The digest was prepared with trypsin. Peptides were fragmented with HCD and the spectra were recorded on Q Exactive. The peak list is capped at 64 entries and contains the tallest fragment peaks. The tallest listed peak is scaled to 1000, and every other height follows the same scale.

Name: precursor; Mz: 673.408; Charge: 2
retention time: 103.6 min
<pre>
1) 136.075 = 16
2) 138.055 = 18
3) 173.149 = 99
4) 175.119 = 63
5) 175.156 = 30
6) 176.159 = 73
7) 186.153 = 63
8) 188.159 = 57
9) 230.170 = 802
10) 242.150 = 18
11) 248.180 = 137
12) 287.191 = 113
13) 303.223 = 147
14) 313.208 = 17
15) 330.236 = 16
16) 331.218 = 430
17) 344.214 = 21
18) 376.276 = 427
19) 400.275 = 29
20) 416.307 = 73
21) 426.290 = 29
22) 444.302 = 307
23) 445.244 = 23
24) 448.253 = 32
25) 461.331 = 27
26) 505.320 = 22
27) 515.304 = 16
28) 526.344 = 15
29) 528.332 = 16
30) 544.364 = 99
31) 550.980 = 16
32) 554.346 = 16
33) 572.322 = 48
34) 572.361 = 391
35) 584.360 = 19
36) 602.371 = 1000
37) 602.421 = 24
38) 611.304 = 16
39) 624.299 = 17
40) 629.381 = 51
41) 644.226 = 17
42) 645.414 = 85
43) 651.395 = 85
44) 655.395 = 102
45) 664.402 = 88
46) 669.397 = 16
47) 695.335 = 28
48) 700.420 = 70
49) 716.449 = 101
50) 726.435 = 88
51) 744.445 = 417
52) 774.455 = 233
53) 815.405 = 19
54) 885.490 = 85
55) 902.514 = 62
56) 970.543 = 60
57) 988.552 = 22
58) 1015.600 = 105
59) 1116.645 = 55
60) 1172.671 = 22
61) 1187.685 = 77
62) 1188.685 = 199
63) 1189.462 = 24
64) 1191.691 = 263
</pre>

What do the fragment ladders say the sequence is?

For the precursor at m/z 673.408 in charge state 2+, the neutral mass is 1344.801 Da.

Take water plus a proton (19.018) as the start and read the y series from the C-terminus:
y1 376.276: +357.258 = K(+229.16)
y2 505.320: +129.044 = E
y3 602.371: +97.051 = P
y5 774.455: +172.084 = maybe A + T; order not shown
y6 902.514: +128.059 = Q
y7 1015.600: +113.086 = L/I
Final y -> MH+: 330.21 = T with the terminal +229.16

b series read N-terminus first; origin at a proton (1.007):
b1 331.218: +330.211 = T with the terminal +229.16
b2 444.302: +113.084 = L/I
b3 572.361: +128.059 = Q
b5 744.445: +172.084 = maybe A + T; order not shown
b7 970.543: +226.098 = maybe E + P; order not shown
Mass difference, last b ion to MH+ minus H2O: 357.26 = K(+229.16)

Result: [+229.1629]-TLQ[172.084]PEK[+229.1629], incomplete where a mass is shown. Each L may be isoleucine.

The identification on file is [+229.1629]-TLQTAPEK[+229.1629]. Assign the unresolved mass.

Gap 172.084 -> TA (172.085)
Calculated mass 1344.802 Da; observed 1344.801 Da.

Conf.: confident, 99%
Matched peaks: y1 376.276, y2 505.320, y3 602.371, y5 774.455, y6 902.514, y7 1015.600, b1 331.218, b2 444.302, b3 572.361, b5 744.445, b7 970.543, y3-H2O 584.360, y6-NH3 885.490, b2-H2O 426.290, b3-H2O 554.346, b4-H2O 655.395, b5-H2O 726.435, a1 303.223, a2 416.307, a3 544.364, a5 716.449, p-H2O++ 664.402, internal LQ 242.150, tag ion 230.170